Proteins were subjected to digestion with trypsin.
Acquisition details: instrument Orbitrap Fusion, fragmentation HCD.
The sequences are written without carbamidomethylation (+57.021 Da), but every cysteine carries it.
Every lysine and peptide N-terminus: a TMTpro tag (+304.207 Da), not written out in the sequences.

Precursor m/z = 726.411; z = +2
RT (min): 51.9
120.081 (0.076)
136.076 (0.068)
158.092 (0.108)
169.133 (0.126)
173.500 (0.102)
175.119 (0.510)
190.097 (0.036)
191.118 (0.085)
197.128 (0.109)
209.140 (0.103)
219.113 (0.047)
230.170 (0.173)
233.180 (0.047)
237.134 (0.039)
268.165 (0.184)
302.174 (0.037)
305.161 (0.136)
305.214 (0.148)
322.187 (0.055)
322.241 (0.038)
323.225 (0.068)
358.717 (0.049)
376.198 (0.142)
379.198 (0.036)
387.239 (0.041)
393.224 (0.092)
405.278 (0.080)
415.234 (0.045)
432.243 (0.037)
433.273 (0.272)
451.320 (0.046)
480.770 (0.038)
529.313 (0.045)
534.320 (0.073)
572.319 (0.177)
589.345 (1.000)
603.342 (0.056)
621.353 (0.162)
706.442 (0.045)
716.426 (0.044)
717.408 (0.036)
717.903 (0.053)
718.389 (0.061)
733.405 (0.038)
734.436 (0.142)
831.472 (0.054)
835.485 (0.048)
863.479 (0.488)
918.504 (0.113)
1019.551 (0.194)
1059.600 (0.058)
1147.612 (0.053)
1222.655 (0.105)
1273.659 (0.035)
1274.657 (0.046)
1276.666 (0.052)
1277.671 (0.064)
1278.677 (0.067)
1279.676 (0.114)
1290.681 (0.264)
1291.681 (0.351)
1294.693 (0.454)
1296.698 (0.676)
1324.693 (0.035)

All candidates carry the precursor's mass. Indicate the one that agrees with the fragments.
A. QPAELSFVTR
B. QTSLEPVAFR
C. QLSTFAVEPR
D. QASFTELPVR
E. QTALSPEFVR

B, peptide QTSLEPVAFR. Matches among the b and y ions: 3 for A, 14 for B, 5 for C, 3 for D and 5 for E.

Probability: 99%
Labelled peaks:
ion	m/z
y1	175.119
y2	322.187
y3	393.224
y5	589.345
y6	718.389
y7	831.472
y8	918.504
y9	1019.551
b1	433.273
b2	534.320
b3	621.353
b4	734.436
b5	863.479
b7	1059.600
y1-NH3	158.092
y2-NH3	305.161
y3-NH3	376.198
y5-NH3	572.319
b3-H2O	603.342
b4-H2O	716.426
a1	405.278
a4	706.442
a5	835.485
precursor-H2O^2	717.408
precursor-NH3^2	717.903
internal-PV-CO	169.133
internal-AF-CO	191.118
internal-PV	197.128
internal-AF	219.113
internal-PVA	268.165
internal-PVAF	415.234
imm. F	120.081
whole tag	305.214